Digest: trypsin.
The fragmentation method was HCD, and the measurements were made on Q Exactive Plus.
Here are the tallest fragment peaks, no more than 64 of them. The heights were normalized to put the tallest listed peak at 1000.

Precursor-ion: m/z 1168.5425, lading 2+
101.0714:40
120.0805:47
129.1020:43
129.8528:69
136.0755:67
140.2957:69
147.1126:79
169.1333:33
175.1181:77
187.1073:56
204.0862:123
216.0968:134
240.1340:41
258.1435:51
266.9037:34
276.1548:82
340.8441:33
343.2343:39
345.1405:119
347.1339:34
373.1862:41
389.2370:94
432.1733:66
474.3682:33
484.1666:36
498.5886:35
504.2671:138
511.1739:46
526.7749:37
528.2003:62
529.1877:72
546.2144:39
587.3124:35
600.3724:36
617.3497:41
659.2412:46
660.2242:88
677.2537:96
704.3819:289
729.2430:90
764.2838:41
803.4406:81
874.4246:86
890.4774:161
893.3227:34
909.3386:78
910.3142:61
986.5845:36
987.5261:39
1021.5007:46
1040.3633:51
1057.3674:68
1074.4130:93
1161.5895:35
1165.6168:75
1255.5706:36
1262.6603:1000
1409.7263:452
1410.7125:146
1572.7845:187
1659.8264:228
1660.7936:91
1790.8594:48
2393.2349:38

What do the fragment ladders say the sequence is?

At charge 2+, a precursor m/z of 1168.5425 gives a neutral mass of 2335.070 Da.

y ladder, read from the C-terminal end, beginning with water plus a proton (19.018):
y1 147.1126: +128.0948 = K
y2 276.1548: +129.0422 = E
y3 389.2370: +113.0822 = L/I
y4 504.2671: +115.0301 = D
y5 617.3497: +113.0826 = L/I
y6 704.3819: +87.0322 = S
y7 803.4406: +99.0587 = V
y8 890.4774: +87.0368 = S
y10 1165.6168: +275.1394 = maybe F + Q, or K + M(+15.99); order not shown
y11 1262.6603: +97.0435 = P
y12 1409.7263: +147.0660 = F
y13 1572.7845: +163.0582 = Y
y14 1659.8264: +87.0419 = S
y15 1790.8594: +131.0330 = M
From: last y ion; to: whole peptide (MH+); difference: 545.22 = residues left unassigned

The b series goes from the N-terminus, and its starting value is a proton (1.007):
b2 216.0968: +215.0895 = maybe N + T, or Q + S; order not shown
b3 345.1405: +129.0437 = E
b4 432.1733: +87.0328 = S
b5 546.2144: +114.0411 = N
b6 677.2537: +131.0393 = M
b7 764.2838: +87.0301 = S
b9 1074.4130: +310.1292 = maybe F + Y; order not shown

The steps fix [215.0895 Da]ESNMSYFP[275.1394 Da]SVSLDLEK, where a mass stands for residues that they leave open. Mass does not tell L from I, so L stands for either.

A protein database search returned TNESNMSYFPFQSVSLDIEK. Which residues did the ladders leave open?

215.0895 Da is TN, whose residues add up to 215.091.
275.1394 Da is FQ, whose residues add up to 275.127.
Whole peptide: calculated 2335.068 Da, measured 2335.070.

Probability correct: 0.99
Matched peaks:
y11+: 1262.66
y12+: 1409.73
y6+: 704.38
y14+: 1659.83
y13+: 1572.78
y8+: 890.48
y4+: 504.27
b2+: 216.10
b3+: 345.14
b6+: 677.25
y3+: 389.24
b9+: 1074.41
b6-NH3+: 660.22
y2+: 276.15
y7+: 803.44
y1+: 147.11
b8-H2O+: 909.34
y10+: 1165.62
b5-NH3+: 529.19
immonium Y: 136.08
b4+: 432.17
b5-H2O+: 528.20
b8-NH3+: 910.31
internal SV: 187.11
y2-H2O+: 258.14
y15+: 1790.86
immonium F: 120.08
b6-H2O+: 659.24
y1-H2O+: 129.10
y5+: 617.35
internal PFQ: 373.19
b7+: 764.28
immonium Q: 101.07
b5+: 546.21